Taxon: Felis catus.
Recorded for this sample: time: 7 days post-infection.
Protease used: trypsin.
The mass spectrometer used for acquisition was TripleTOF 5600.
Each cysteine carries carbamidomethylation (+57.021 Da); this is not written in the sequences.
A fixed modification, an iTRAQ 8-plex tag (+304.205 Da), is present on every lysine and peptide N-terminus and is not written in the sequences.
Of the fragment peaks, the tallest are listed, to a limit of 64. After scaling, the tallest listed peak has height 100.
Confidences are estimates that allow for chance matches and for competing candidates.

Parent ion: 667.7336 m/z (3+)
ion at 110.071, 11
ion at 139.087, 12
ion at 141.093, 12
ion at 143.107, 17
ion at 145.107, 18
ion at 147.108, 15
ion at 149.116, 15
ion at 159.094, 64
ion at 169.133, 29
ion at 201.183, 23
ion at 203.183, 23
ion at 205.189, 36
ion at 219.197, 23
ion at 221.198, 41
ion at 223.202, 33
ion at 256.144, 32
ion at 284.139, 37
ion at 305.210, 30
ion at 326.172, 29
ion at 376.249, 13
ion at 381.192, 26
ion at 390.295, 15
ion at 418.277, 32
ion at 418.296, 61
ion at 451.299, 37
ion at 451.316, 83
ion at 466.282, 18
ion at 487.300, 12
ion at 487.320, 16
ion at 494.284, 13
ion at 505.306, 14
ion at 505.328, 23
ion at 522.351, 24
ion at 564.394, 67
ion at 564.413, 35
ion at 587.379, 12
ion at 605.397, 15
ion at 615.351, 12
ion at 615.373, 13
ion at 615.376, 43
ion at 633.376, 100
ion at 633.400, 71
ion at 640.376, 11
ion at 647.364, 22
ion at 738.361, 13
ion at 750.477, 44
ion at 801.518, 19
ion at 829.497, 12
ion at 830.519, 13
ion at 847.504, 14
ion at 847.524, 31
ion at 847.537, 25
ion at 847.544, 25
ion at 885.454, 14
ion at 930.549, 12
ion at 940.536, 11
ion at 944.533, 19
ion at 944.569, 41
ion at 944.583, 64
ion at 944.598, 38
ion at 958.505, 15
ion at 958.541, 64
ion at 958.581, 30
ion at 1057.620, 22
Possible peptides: {"LSQPVEVPPWLK": 0.99}
Modified residues: only the fixed ones | Mass error: -6.5 ppm | Explained intensity: 50% | Backbone bonds with an ion: 10 of 11 | Protein's organism: Felis catus
Fragment matches: 633.376 b(3)+, 451.316 y(1)+, 564.394 y(2)+, 159.094 imm(W), 944.583 y(5)+, 958.541 b(6)+, 418.296 b(1)+, 750.477 y(3)+, 615.376 b(3)-H2O+, 284.139 int PW, 256.144 int PW-CO, 305.210 whole tag, 326.172 int PVE, 381.192 int PPW, 847.537 y(4)+, 505.328 b(2)+, 1057.620 b(7)+, 487.320 b(2)-H2O+, 390.295 a(1)+, 605.397 a(3)+, 830.519 y(4)-NH3+, 829.497 b(5)+, 930.549 a(6)+, 940.536 b(6)-H2O+